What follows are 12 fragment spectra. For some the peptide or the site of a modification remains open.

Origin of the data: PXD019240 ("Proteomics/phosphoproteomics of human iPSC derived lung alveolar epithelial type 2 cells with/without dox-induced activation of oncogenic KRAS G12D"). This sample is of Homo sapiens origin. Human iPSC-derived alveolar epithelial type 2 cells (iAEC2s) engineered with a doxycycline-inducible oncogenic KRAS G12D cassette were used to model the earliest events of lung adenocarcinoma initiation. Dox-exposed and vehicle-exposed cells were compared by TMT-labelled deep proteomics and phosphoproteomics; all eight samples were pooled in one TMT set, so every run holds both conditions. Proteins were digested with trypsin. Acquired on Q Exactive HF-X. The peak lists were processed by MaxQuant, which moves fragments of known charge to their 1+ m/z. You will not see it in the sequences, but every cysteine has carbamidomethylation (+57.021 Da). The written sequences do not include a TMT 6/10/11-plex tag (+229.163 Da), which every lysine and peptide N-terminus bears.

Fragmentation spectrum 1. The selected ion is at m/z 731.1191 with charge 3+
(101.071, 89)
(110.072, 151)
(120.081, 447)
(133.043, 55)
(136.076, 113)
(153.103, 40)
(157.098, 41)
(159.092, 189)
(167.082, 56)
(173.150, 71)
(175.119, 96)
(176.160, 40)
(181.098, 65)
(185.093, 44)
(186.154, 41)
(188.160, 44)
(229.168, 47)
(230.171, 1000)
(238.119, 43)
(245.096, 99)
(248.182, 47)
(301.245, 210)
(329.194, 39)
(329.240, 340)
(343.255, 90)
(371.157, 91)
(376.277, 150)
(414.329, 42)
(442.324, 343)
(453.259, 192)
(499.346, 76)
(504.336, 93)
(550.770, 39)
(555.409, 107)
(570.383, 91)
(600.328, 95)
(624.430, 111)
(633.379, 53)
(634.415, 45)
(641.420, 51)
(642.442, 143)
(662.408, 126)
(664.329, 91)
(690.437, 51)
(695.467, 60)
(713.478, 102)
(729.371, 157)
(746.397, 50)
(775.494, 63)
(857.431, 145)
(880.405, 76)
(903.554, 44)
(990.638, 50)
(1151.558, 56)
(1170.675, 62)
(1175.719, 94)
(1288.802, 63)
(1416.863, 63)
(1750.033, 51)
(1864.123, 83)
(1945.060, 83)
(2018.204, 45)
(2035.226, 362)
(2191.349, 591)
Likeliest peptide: VLGYIQLGQKEGAK
Match confidence: 99%
Close rivals: nothing close
Modified residues: only the fixed ones; Chemical formula: C92[13C]12H174N21[15N]3O26; Error: +0.5 ppm; Intensity explained: 48%; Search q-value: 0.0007; Protein: Aldehyde dehydrogenase X, mitochondrial (ALDH1B1, P30837); Location: 370-383
Annotation: y1 376.277; y3 504.336; y4 633.379; y5 990.638; y7 1175.719; y8 1288.802; y9 1416.863; y12 1750.033; b1 329.240; b2 442.324; b3 499.346; b4 662.408; b5 775.494; b6 903.554; a1 301.245; a2 414.329; a4 634.415; p 2191.349; imm(Q) 101.071; imm(Y) 136.076; intact tag 230.171

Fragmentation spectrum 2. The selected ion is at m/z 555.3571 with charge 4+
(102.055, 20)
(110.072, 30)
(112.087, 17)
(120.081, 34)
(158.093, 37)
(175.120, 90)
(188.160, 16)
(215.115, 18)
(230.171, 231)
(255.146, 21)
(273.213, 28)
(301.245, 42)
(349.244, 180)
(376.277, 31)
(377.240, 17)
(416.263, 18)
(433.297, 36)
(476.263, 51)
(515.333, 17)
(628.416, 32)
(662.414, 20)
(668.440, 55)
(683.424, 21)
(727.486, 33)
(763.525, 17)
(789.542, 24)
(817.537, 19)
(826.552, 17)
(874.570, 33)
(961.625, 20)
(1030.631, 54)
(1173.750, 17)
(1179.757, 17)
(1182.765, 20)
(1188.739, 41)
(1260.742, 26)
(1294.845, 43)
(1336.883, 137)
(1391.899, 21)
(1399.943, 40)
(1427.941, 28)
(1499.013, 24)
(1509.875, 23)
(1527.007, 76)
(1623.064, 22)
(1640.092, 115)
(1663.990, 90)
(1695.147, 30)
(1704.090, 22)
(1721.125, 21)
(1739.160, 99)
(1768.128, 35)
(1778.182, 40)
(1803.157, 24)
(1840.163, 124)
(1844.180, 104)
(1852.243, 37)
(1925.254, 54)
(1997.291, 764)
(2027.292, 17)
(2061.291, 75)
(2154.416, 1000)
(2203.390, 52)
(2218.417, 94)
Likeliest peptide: FM(+15.99)KPGKVVLVLAGR
Match confidence: 90%
Close rivals: nothing close
Modified residues: oxidation on M2; Chemical formula: C95[13C]12H183N22[15N]3O22S; Error: -0.5 ppm; Intensity explained: 29%; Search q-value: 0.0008; Protein: Large ribosomal subunit protein eL27 (RPL27, P61353); Location: 4-17
Annotation: y1 175.120; y4 416.263; y5 515.333; y6 628.416; y7 727.486; y8 826.552; y12 1695.147; b1 377.240; b9 1704.090; b10 1803.157; y1-NH3 158.093; y2-NH3 215.115; y13-CH4SO 1778.182; b3-CH4SO 817.537; b7-CH4SO 1427.941; b8-CH4SO 1527.007; b9-CH4SO 1640.092; b10-CH4SO 1739.160; b11-CH4SO 1852.243; b13-NH3 2027.292; a1 349.244; p 2218.417; imm(R-NH3) 112.087; imm(F) 120.081; intact tag 230.171

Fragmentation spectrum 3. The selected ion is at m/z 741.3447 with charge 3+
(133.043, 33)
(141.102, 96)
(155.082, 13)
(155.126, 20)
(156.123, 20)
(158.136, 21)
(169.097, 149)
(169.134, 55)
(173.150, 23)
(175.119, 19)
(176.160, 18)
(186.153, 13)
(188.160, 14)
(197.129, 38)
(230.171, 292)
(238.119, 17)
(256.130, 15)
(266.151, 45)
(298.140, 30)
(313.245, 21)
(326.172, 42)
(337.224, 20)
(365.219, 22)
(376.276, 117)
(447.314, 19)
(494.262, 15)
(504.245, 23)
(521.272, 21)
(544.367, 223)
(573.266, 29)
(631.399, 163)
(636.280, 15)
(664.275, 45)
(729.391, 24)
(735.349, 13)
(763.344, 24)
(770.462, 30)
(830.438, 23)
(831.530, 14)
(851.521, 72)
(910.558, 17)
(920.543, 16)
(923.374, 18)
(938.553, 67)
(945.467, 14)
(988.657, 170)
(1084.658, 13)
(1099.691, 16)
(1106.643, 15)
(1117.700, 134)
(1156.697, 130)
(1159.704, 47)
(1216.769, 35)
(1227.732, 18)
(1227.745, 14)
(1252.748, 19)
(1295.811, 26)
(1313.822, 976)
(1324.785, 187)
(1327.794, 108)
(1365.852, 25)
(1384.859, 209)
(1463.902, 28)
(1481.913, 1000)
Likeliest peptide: CNCVCPGTVDTPSLQER
Match confidence: 90%
Close rivals: nothing close
Modified residues: only the fixed ones; Chemical formula: C86[13C]4H149N26[15N]O32S3; Error: -0.3 ppm; Intensity explained: 10%; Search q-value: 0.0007; Protein: Dehydrogenase/reductase SDR family member 6 (BDH2, Q9BUT1); Location: 172-188
Annotation: y1 175.119; y6 729.391; y7 830.438; y8 945.467; b2 504.245; b3 664.275; b4 763.344; b5 923.374; a3 636.280; p-H2O^3 735.349; imm(C(cam)) 133.043; intact tag 230.171

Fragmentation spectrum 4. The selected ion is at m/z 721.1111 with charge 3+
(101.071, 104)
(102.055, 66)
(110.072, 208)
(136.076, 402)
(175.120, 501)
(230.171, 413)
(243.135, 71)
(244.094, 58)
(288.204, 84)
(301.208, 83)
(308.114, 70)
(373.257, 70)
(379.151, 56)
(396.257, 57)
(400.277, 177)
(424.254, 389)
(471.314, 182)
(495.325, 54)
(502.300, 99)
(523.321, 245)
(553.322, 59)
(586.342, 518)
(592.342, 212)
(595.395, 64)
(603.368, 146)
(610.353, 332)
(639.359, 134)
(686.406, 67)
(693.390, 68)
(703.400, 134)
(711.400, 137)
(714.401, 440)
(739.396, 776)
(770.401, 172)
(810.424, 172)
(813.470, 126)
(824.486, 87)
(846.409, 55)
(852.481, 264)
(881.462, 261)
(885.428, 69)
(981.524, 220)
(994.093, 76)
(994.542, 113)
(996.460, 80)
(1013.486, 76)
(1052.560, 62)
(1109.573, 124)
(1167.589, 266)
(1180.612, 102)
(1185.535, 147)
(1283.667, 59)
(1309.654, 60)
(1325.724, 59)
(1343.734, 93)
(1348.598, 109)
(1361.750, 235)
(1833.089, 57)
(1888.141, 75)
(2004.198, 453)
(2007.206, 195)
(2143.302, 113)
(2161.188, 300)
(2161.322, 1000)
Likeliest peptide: VSKELVEKSEAVR
Match confidence: 55%
Close rivals: nothing close
Annotation: y1 175.120; y12 1833.089; b11 1888.141; b12^2 994.093; p 2161.322; imm(E) 102.055; intact tag 230.171

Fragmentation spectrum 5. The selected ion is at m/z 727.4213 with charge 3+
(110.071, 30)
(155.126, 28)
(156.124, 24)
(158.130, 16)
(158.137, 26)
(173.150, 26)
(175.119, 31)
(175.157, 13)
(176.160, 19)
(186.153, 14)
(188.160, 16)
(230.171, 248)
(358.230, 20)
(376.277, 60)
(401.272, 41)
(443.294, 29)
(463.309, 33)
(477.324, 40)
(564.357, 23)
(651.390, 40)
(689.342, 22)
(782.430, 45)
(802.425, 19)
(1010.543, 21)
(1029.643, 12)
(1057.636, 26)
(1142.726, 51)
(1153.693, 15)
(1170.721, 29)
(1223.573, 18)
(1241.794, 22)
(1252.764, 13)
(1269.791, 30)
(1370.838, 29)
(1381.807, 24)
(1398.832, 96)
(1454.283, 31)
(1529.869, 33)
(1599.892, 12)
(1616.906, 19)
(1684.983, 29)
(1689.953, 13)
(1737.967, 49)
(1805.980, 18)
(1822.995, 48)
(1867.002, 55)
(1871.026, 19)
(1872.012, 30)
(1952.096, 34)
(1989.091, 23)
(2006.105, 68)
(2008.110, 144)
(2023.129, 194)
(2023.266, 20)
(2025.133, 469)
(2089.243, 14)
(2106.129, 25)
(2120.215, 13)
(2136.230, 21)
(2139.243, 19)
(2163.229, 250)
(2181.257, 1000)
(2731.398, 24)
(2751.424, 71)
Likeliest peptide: GRPCKIVEMSTSK
Match confidence: 90%
Close rivals: nothing close
Modified residues: only the fixed ones; Chemical formula: C85[13C]12H169N22[15N]3O26S2; Error: -0.2 ppm; Intensity explained: 24%; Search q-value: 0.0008
Annotation: y1 376.277; y2 463.309; y3 564.357; y4 651.390; y5 782.430; y7 1010.543; y11 1737.967; b2 443.294; b5 1057.636; b6 1170.721; b7 1269.791; b8 1398.832; b9 1529.869; b10 1616.906; b6-NH3 1153.693; b7-NH3 1252.764; b8-NH3 1381.807; b10-NH3 1599.892; a5 1029.643; a6 1142.726; a7 1241.794; a8 1370.838; intact tag 230.171

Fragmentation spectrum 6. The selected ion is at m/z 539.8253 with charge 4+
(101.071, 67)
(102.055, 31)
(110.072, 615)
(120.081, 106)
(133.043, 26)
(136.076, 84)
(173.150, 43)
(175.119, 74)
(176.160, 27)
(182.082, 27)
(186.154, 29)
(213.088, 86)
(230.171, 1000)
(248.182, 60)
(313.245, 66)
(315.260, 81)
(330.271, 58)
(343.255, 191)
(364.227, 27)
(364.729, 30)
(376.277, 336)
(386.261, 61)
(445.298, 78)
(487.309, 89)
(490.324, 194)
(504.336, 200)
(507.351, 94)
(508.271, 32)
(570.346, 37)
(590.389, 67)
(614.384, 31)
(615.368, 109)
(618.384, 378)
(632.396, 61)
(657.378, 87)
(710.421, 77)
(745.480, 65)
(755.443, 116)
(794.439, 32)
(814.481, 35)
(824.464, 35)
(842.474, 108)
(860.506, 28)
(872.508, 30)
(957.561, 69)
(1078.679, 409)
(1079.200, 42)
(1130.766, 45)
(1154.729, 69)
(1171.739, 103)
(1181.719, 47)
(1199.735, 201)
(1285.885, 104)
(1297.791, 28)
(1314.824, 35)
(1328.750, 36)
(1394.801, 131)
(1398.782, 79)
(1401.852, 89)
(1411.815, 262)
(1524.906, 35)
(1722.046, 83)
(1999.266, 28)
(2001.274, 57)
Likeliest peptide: IFQHSKPDLQQK
Match confidence: 99%
Close rivals: nothing close
Modified residues: only the fixed ones; Chemical formula: C90[13C]12H165N22[15N]3O25; Error: -0.1 ppm; Intensity explained: 73%; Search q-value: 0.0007; Protein: NBAS subunit of NRZ tethering complex (NBAS, A2RRP1); Location: 972-983
Annotation: y1 376.277; y2 504.336; y3 632.396; y4 745.480; y5 860.506; y6 957.561; y7 1314.824; y8 1401.852; b1 343.255; b2 490.324; b3 618.384; b4 755.443; b5 842.474; b6 1199.735; b8 1411.815; b9 1524.906; y2-NH3 487.309; y3-H2O 614.384; y3-NH3 615.368; y4-NH3^2 364.729; y7-NH3 1297.791; b5-H2O 824.464; b6-H2O 1181.719; a1 315.260; a3 590.389; a5 814.481; a6 1171.739; int PD 213.088; int SK 445.298; int KPD 570.346; int SKPD 657.378; int QHSK 710.421; imm(Q) 101.071; imm(H) 110.072; imm(F) 120.081; intact tag 230.171

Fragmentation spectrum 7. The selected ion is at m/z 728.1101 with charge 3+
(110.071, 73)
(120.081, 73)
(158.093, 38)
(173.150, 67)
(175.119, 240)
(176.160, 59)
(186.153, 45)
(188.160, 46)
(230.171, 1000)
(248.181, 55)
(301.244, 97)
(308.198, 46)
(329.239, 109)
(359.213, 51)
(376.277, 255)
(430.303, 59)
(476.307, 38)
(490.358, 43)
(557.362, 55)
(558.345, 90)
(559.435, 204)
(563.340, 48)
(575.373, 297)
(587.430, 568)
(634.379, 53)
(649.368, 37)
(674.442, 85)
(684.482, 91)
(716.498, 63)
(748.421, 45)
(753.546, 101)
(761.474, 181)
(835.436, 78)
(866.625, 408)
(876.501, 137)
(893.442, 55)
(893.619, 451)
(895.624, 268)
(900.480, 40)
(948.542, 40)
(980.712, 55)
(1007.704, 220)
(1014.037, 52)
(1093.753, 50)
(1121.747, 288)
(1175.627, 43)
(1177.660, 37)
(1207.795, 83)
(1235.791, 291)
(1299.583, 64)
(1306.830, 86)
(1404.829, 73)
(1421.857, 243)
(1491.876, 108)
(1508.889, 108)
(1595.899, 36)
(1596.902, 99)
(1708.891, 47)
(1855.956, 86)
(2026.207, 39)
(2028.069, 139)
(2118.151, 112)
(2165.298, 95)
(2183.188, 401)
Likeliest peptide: KPPLLNNADSVQAK
Match confidence: 99%
Close rivals: nothing close
Modified residues: only the fixed ones; Chemical formula: C89[13C]12H171N22[15N]3O27; Error: -0.2 ppm; Intensity explained: 54%; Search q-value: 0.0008; Protein: Poly [ADP-ribose] polymerase 1 (PARP1, P09874); Location: 748-761
Annotation: y1 376.277; y3 575.373; y4 674.442; y5 761.474; y6 876.501; y9 1175.627; y13 1595.899; b1 587.430; b2 684.482; b5 1007.704; b6 1121.747; b7 1235.791; b8 1306.830; b9 1421.857; b10 1508.889; y3-H2O 557.362; y3-NH3 558.345; b9-NH3 1404.829; a1 559.435; a3 753.546; a6 1093.753; a7 1207.795; int PPL 308.198; int PPLLNN 649.368; intact tag 230.171

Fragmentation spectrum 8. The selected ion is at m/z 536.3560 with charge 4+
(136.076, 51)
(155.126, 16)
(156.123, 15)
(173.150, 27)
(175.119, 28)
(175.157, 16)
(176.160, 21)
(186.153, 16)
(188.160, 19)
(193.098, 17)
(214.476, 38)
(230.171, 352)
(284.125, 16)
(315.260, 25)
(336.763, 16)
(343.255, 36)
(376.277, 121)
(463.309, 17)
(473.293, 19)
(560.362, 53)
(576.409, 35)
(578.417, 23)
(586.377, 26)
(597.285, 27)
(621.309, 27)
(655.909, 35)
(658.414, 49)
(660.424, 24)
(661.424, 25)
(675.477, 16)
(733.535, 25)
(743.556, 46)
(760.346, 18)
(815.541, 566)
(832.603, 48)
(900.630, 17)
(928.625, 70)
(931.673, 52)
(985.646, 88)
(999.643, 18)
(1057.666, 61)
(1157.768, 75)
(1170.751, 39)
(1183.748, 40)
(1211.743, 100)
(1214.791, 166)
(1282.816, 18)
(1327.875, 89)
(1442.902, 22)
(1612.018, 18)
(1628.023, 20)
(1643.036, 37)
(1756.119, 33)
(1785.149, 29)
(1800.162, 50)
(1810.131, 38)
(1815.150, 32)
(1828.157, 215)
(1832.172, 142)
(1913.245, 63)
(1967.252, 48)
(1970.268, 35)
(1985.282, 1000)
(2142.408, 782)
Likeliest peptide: LKDIGPEVVKK
Match confidence: 99%
Close rivals: nothing close
Modified residues: only the fixed ones; Chemical formula: C88[13C]16H180N18[15N]4O24; Error: -0.5 ppm; Intensity explained: 53%; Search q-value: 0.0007; Protein: Peroxisomal multifunctional enzyme type 2 (HSD17B4, P51659); Location: 635-645
Annotation: y1 376.277; y2 733.535; y3 832.603; y4 931.673; y6 1157.768; y7 1214.791; y8 1327.875; y9 1442.902; y10 1800.162; b1 343.255; b3 815.541; b4 928.625; b5 985.646; b7 1211.743; b8^2 655.909; a1 315.260; a4 900.630; a7 1183.748; p 2142.408; int GPE 284.125; int KDI 586.377; intact tag 230.171

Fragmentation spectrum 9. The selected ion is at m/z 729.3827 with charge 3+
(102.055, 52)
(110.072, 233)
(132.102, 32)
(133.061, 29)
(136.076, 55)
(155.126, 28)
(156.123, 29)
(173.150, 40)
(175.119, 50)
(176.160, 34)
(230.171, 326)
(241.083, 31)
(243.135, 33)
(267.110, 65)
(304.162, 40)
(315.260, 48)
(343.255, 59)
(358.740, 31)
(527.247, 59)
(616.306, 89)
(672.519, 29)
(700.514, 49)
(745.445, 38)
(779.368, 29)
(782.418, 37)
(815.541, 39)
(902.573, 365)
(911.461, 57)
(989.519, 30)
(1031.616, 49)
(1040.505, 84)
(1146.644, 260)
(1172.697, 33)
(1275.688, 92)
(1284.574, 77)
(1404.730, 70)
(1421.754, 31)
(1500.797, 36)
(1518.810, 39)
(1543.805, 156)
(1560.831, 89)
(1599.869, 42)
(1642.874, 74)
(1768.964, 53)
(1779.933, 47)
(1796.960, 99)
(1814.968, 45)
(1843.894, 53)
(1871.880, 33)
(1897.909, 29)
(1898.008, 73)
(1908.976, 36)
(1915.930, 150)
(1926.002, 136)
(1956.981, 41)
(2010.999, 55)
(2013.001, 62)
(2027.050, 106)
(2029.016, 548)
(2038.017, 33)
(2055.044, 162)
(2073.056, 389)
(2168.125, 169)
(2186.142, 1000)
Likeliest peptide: LKSDEDEERVHEEL
Match confidence: 99%
Close rivals: nothing close
Modified residues: only the fixed ones; Chemical formula: C87[13C]8H154N22[15N]2O34; Error: -0.3 ppm; Intensity explained: 64%; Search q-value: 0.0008; Protein: Peptidyl-prolyl cis-trans isomerase FKBP10 (FKBP10, Q96AY3); Location: 569-582
Annotation: y1 132.102; y4 527.247; y6 782.418; y7 911.461; y8 1040.505; y10 1284.574; y13 1843.894; b1 343.255; b2 700.514; b4 902.573; b5 1031.616; b6 1146.644; b7 1275.688; b8 1404.730; b9 1560.831; b11 1796.960; b12 1926.002; b13 2055.044; y2-H2O 243.135; b9-NH3 1543.805; b10-NH3 1642.874; b11-NH3 1779.933; b12-NH3 1908.976; b13-NH3 2038.017; a1 315.260; a2 672.519; a11 1768.964; a12 1898.008; a13 2027.050; p 2186.142; imm(E) 102.055; imm(H) 110.072; intact tag 230.171

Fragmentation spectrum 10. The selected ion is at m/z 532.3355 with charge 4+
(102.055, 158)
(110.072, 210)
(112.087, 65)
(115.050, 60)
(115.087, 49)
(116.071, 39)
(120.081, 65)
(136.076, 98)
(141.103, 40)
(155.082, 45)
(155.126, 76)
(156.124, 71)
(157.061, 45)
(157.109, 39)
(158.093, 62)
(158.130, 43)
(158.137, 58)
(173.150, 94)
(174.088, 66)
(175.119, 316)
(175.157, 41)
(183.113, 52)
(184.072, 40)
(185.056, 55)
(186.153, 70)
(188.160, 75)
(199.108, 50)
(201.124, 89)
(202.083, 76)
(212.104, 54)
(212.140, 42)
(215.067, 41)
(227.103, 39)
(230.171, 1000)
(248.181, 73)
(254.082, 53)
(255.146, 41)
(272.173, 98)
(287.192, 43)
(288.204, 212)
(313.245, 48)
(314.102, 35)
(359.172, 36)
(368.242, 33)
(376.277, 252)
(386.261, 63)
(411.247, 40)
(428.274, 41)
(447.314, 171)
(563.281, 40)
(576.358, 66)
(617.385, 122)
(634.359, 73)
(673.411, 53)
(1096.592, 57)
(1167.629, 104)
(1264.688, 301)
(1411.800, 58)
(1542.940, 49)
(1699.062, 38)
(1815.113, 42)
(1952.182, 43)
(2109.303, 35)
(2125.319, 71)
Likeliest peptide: GPLKCVKLDRPR
Match confidence: 90%
Close rivals: nothing close
Modified residues: only the fixed ones; Chemical formula: C86[13C]12H171N24[15N]3O22S; Error: +0.1 ppm; Intensity explained: 31%; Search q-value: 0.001
Annotation: y1 175.119; y2 272.173; y3 428.274; b1 287.192; b9 1699.062; y1-H2O 157.109; y1-NH3 158.093; y2-NH3 255.146; y3-NH3 411.247; imm(R-NH3) 112.087; intact tag 230.171

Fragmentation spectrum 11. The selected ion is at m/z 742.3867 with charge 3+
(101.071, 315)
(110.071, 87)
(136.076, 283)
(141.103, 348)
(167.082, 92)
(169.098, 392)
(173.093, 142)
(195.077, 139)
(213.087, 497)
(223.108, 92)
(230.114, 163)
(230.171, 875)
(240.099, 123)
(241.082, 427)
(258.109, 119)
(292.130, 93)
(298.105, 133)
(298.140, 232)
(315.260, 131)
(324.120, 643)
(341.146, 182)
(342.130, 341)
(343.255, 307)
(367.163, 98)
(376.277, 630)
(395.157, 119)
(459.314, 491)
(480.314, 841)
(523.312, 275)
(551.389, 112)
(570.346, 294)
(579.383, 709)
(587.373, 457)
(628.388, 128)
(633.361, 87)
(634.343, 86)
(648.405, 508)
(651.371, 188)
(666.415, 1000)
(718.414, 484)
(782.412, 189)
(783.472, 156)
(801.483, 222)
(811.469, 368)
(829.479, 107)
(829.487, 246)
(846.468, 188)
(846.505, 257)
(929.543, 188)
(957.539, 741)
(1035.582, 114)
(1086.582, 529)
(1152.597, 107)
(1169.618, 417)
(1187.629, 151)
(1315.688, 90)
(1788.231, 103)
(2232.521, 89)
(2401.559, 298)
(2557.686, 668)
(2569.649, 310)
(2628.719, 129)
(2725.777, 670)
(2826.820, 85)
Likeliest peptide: IHVSYQETQQMQM(+15.99)K
Match confidence: 99%
Close rivals: nothing close
Modified residues: oxidation on M13; Chemical formula: C90[13C]8H159N23[15N]2O29S2; Error: -0.2 ppm; Intensity explained: 61%; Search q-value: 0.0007; Protein: Kinectin (KTN1, Q86UP2); Location: 394-407
Annotation: y1 376.277; y2 523.312; y3 651.371; y4 782.412; b1 343.255; b2 480.314; b3 579.383; b4 666.415; b5 829.479; b6 957.539; b7 1086.582; b8 1187.629; b9 1315.688; y2-CH4SO 459.314; y3-CH4SO 587.373; y3-H2O 633.361; y3-NH3 634.343; y4-CH4SO 718.414; y5-CH4SO 846.468; b4-H2O 648.405; b5-H2O 811.469; b8-H2O 1169.618; a1 315.260; a3 551.389; a5 801.483; a6 929.543; int TQ 230.114; int QE-H2O 240.099; int QE 258.109; int YQ 292.130; imm(Q) 101.071; imm(H) 110.071; imm(Y) 136.076; intact tag 230.171

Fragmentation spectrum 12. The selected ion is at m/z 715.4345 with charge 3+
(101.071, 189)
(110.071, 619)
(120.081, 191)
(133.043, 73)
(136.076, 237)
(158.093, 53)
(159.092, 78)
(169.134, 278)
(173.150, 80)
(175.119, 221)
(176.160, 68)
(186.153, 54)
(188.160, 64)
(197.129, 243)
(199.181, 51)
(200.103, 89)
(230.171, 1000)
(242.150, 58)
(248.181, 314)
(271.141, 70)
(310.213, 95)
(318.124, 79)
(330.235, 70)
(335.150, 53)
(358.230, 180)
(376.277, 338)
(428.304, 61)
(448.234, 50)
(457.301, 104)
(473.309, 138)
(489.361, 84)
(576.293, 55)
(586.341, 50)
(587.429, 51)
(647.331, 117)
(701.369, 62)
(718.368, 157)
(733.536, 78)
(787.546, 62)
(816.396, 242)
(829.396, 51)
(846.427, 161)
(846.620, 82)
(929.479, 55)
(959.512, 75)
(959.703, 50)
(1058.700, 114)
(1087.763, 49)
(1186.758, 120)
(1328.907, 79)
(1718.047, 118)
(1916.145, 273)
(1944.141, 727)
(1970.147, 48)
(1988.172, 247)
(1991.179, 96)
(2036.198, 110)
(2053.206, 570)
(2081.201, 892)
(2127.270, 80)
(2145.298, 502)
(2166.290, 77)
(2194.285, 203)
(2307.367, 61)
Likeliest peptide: QVEDDIQQLLKK
Match confidence: 90%
Close rivals: nothing close
Modified residues: only the fixed ones; Chemical formula: C87[13C]12H169N20[15N]3O28; Error: -0.2 ppm; Intensity explained: 24%; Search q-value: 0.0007; Protein: 26S proteasome regulatory subunit 7 (PSMC2, P35998); Location: 47-58
Annotation: y1 376.277; y2 733.536; y3 846.620; y4 959.703; y5 1087.763; y7 1328.907; b1 358.230; b2 457.301; b3 586.341; b4 701.369; b5 816.396; b6 929.479; a1 330.235; imm(Q) 101.071; intact tag 230.171